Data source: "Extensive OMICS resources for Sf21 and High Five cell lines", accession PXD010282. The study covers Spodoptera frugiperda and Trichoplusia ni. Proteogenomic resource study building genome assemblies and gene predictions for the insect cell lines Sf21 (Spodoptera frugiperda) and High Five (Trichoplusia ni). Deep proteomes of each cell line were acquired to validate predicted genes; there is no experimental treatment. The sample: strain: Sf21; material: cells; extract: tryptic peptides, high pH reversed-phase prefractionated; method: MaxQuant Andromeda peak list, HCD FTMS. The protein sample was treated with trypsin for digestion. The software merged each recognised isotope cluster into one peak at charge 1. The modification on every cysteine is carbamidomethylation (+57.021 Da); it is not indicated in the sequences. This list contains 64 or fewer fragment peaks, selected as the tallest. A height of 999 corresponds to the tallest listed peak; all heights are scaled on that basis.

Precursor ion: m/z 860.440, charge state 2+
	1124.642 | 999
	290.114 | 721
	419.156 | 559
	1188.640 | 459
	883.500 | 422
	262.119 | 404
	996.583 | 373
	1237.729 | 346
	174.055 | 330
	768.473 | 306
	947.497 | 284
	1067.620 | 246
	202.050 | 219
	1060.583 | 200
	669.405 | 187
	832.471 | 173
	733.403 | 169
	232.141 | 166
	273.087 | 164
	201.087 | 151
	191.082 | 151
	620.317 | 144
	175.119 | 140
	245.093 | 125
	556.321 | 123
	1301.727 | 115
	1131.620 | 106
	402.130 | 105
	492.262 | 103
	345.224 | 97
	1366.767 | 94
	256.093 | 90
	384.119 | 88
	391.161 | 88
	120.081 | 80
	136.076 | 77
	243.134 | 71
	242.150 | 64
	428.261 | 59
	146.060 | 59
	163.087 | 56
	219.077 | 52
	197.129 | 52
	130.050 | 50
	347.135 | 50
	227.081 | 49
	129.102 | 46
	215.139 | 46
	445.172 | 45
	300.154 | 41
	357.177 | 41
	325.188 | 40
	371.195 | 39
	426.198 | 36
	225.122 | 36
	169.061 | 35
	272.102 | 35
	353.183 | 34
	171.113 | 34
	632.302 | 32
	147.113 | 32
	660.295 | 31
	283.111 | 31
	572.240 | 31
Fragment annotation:
175.12 → y_1
232.14 → y_2
345.22 → y_3
492.26 → y_4
620.32 → y_5
733.40 → y_6
832.47 → y_7
947.50 → y_8
1060.58 → y_9
1131.62 → y_10
1188.64 → y_11
1301.73 → y_12
290.11 → b_2
419.16 → b_3
660.30 → b_6
428.26 → y_4-CH4SO
556.32 → y_5-CH4SO
669.41 → y_6-CH4SO
768.47 → y_7-CH4SO
883.50 → y_8-CH4SO
996.58 → y_9-CH4SO
1067.62 → y_10-CH4SO
1124.64 → y_11-CH4SO
1237.73 → y_12-CH4SO
1366.77 → y_13-CH4SO
272.10 → b_2-H2O
191.08 → a_1
262.12 → a_2
391.16 → a_3
632.30 → a_6
171.11 → int LG
201.09 → int AE
215.14 → int EL-CO
225.12 → int EL-H2O
242.15 → int LQ
243.13 → int EL
300.15 → int ELG
357.18 → int GALD
371.20 → int AELG
Best candidate: W[Dioxidation]AELGALDVLQM[Oxidation]LGR, high
Mods: dioxidation on W1 and oxidation on M12 | Calculated monoisotopic mass: 1718.8662 Da | Explained intensity: 80%